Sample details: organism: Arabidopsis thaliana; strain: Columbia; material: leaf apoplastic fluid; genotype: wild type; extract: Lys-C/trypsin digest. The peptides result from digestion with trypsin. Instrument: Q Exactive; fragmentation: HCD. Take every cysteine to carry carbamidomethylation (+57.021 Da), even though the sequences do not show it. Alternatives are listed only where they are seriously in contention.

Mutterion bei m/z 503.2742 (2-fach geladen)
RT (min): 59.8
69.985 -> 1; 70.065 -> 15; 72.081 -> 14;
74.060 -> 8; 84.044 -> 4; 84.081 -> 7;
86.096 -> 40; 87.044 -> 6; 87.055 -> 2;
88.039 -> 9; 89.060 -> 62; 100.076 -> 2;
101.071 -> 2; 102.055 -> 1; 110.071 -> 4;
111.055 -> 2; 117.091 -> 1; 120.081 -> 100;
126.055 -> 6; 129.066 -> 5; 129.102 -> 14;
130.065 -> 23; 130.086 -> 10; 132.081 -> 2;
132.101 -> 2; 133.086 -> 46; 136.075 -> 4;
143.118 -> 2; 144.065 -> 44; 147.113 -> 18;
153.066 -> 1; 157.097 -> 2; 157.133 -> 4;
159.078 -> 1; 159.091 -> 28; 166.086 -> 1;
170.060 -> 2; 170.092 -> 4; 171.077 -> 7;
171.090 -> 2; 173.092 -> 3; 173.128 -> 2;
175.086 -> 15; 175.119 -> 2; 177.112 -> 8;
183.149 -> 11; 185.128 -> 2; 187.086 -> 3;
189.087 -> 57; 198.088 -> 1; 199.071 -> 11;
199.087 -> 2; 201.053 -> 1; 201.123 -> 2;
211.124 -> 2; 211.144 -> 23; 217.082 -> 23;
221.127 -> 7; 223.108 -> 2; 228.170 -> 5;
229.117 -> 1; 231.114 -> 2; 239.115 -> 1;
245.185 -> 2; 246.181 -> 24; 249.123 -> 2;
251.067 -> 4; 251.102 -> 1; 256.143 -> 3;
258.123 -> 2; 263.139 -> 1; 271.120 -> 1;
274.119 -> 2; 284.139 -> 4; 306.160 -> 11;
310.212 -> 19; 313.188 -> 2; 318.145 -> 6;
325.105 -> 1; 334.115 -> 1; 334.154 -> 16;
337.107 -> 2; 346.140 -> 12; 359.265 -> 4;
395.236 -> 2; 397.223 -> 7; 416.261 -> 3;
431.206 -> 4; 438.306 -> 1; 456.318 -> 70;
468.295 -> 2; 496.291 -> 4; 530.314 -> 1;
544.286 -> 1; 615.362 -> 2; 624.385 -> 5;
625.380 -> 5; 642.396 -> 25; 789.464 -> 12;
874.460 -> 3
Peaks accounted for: [(147.113, "y1 +K"), (246.181, "y2 +V"), (359.265, "y3 +I"), (456.318, "y4 +P"), (642.396, "y5 +W"), (789.464, "y6 +F"), (395.236, "y6++"), (217.082, "b2 +DT"), (129.102, "y1-H2O"), (130.086, "y1-NH3"), (228.170, "y2-H2O"), (438.306, "y4-H2O"), (313.188, "y5-NH3++"), (199.071, "b2-H2O"), (346.140, "b3-H2O"), (88.039, "a1"), (189.087, "a2"), (183.149, "internal PI-CO"), (211.144, "internal PI"), (221.127, "internal TF-CO"), (231.114, "internal TF-H2O"), (249.123, "internal TF"), (256.143, "internal WP-CO"), (284.139, "internal WP"), (306.160, "internal FW-CO"), (310.212, "internal PIV"), (334.154, "internal FW"), (397.223, "internal WPI"), (431.206, "internal FWP"), (496.291, "internal WPIV"), (70.065, "immonium P"), (72.081, "immonium V"), (74.060, "immonium T"), (84.081, "immonium K-NH3"), (86.096, "immonium L/I"), (120.081, "immonium F"), (159.091, "immonium W")]
Ranking: {"DTFWPIVK": "very high, 99%"}
Molecular formula: C50H72N10O12; Calculated monoisotopic mass: 1004.5331 Da; Error: +0.7 ppm; Share of listed intensity explained: 65%; Bond coverage: 6 of 7; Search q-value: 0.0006; Measured neutral mass: 1004.534 Da; Residues whose order the peaks leave open: D1-T2